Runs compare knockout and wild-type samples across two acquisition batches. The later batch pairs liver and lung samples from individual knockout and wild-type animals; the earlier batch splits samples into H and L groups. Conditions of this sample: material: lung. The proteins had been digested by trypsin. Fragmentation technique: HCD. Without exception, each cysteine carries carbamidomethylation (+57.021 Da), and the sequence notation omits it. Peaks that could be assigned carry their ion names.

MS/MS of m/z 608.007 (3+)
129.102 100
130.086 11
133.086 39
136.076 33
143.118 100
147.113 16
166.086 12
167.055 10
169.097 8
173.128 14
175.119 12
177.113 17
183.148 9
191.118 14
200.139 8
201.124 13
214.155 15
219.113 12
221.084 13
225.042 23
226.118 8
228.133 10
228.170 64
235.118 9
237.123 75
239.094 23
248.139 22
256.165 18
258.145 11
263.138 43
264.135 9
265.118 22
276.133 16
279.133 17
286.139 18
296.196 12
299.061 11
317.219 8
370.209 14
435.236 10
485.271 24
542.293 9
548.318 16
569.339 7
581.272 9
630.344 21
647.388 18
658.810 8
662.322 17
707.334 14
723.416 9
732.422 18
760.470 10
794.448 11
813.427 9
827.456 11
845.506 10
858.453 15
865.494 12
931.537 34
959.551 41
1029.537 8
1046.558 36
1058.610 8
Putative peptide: unidentified
Neutral mass: 1820.999 Da